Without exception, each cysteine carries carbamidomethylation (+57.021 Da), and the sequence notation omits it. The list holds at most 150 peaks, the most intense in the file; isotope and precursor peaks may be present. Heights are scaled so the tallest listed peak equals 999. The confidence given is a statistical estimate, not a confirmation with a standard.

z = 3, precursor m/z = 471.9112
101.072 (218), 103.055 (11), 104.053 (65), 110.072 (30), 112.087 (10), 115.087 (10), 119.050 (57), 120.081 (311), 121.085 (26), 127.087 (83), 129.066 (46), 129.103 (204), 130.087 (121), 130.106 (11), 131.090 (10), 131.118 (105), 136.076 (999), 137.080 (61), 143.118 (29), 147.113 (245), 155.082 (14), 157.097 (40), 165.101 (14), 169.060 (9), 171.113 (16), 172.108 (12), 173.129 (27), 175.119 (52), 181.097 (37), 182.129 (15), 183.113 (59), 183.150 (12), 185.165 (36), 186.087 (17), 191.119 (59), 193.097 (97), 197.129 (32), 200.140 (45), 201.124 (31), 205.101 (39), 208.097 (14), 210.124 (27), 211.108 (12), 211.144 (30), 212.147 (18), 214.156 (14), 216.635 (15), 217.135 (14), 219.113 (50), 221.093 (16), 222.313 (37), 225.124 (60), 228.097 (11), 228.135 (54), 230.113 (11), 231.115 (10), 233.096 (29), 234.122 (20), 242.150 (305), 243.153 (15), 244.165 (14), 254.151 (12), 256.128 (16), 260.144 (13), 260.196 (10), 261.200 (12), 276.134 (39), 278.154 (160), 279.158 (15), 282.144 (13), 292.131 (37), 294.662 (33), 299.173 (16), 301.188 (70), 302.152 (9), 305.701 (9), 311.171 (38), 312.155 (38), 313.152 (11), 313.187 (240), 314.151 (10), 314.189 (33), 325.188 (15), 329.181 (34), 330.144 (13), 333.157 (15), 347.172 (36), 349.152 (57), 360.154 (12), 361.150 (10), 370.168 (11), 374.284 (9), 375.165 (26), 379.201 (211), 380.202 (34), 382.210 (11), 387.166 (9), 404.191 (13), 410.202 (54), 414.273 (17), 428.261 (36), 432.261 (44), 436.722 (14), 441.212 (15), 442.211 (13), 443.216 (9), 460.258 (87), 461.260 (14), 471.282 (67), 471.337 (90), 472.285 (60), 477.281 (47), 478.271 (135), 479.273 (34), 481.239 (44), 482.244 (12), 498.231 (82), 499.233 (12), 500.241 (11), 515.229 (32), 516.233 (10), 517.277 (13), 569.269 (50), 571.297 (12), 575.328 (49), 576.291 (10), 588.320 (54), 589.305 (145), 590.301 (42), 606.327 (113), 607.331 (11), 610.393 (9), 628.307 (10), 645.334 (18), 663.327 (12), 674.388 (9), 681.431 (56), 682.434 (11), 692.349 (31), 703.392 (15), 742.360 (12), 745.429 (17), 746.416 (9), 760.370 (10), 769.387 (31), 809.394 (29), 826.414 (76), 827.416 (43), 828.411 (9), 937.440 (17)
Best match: LQAFQGYQVTMK
Posterior probability: 0.99
Modified residues: none
Theoretical neutral mass: 1412.7122 Da
Bonds covered: 10 of 11
Protein: Ornithine transcarbamylase, mitochondrial (OTC, P00480)
Species: Homo sapiens
Order taken from the database: L1-Q2
Ions assigned: 136.076 imm Y, 120.081 imm F, 242.150 b2, 147.113 y1, 313.187 b3, 101.072 imm Q, 379.201 y3, 129.103 y1-H2O, 278.154 y2, 589.305 y5-NH3, 478.271 y4, 130.087 y1-NH3, 606.327 y5, 193.097 internal-GY-CO, 460.258 b4, 826.414 y7, 104.053 imm M, 137.080 imm Y isotope, 225.124 b2-NH3, 183.113 internal-VT-H2O, 191.119 internal-AF-CO, 349.152 internal-QGY, 228.135 internal-QV, 588.320 b5, 219.113 internal-AF, 200.140 internal-QV-CO, 432.261 a4, 827.416 y7 isotope, 276.134 internal-FQ, 205.101 internal-TM-CO, 311.171 internal-QVT-H2O, 181.097 y3-H2O++, 292.131 internal-YQ, 347.172 internal-QAF, 380.202 y3 isotope, 329.181 internal-QVT, 479.273 y4 isotope, 314.189 b3 isotope, 294.662 y5-H2O++, 769.387 y6, 201.124 internal-VT, 233.096 internal-TM, 809.394 y7-NH3, 173.129 internal-VT-CO, 121.085 imm F isotope, 645.334 b6, 937.440 y8-NH3, 186.087 internal-QG, 221.093 internal-GY, 333.157 internal-FQG, 279.158 y2 isotope, 243.153 b2 isotope, 461.260 b4 isotope, 214.156 a2, 260.144 y2-H2O, 404.191 internal-AFQG, 130.106 y1-H2O isotope, 607.331 y5 isotope, 628.307 b6-NH3, 131.090 y1-NH3 isotope

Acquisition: Taxonomy: Homo sapiens. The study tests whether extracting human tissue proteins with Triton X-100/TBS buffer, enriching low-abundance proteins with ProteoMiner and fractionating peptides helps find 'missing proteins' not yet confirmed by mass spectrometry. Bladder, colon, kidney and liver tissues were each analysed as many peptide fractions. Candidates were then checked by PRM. Experimental condition: material: liver tissue; method: LC-MS/MS, Q Exactive HF. The enzyme used for digestion was trypsin. Note that fragmentation was by HCD.